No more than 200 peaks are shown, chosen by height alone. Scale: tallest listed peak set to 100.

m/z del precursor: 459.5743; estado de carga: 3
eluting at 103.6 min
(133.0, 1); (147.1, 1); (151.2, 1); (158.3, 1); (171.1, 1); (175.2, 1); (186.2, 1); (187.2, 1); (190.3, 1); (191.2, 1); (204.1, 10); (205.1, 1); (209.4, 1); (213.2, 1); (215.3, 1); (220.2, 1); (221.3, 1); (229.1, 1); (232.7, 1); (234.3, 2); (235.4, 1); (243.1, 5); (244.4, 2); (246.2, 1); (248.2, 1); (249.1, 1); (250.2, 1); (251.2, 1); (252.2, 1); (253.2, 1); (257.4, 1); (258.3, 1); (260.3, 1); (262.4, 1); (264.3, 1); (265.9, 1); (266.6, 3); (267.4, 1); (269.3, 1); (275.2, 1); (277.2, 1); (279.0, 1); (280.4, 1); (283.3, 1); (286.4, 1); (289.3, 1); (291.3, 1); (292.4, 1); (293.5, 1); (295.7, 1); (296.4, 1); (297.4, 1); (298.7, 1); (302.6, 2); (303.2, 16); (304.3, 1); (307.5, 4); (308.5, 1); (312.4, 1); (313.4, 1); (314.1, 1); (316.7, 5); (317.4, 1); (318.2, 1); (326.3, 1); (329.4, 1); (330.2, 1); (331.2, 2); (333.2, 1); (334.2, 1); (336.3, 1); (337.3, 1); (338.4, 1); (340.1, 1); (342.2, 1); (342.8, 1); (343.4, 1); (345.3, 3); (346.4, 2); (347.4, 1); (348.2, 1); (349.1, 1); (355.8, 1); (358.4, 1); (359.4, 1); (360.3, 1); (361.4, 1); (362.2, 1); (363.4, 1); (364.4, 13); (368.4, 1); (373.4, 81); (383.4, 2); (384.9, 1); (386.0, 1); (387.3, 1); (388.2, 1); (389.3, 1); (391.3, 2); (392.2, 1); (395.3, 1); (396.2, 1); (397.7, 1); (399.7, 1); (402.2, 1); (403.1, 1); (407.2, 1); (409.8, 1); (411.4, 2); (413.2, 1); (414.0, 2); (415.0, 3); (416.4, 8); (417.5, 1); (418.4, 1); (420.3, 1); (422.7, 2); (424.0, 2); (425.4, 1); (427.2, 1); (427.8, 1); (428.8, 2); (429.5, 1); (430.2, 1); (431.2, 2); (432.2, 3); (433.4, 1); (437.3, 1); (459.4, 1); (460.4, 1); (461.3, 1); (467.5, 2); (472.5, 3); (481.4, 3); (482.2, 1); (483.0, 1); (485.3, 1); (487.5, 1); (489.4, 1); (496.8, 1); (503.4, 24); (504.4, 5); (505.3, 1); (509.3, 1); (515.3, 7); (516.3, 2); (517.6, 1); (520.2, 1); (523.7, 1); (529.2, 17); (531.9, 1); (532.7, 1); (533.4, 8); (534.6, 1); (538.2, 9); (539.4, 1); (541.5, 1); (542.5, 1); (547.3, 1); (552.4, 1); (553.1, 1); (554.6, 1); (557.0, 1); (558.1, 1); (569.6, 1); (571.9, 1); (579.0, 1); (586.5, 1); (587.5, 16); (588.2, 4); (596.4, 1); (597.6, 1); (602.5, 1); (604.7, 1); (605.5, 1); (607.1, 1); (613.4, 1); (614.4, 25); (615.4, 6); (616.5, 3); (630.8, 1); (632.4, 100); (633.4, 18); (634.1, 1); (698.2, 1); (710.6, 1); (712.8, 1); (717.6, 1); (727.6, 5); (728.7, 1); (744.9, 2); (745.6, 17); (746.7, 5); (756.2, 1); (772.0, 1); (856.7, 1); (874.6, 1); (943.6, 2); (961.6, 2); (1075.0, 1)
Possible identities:
  C(+57.02)LDGSVIESLVGK 0.99
PTMs: carbamidomethylation on C1
Calculated monoisotopic mass: 1375.7017 Da
Precursor mass error: -0.5 ppm
Share of listed intensity explained: 63%
Backbone bonds with an ion: 5 of 12
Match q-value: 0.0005
Measured neutral mass: 1375.701 Da
Order not shown by the fragments: C1-S5, V6-E8, G12-K13
Labelled peaks:
m/z 204.1: y2
m/z 303.2: y3
m/z 364.4: b7-H2O++ or y7-H2O++
m/z 373.4: y7++ or b7++
m/z 416.4: y4
m/z 417.5: y4 M+1
m/z 428.8: b8-H2O++
m/z 472.5: b9-H2O++
m/z 481.4: b9++
m/z 503.4: y5
m/z 504.4: y5 M+1
m/z 515.3: b5-H2O
m/z 516.3: b5-H2O M+1
m/z 533.4: b5
m/z 534.6: b5 M+1
m/z 538.2: b10++
m/z 587.5: b11++
m/z 614.4: b6-H2O or y6-H2O
m/z 632.4: y6 or b6
m/z 745.6: y7 or b7

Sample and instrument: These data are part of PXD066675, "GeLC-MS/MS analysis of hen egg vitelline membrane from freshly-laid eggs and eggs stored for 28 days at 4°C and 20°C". Sampled organism(s): Gallus gallus. Experimental condition: strain: Lohmann Tradition laying hens; material: egg vitelline membrane; time: 28 days storage; treatment: storage at 20 °C. Digested with trypsin. Which instrument? LTQ Orbitrap Velos. Fragments were measured at unit resolution, so match them within 0.5 m/z.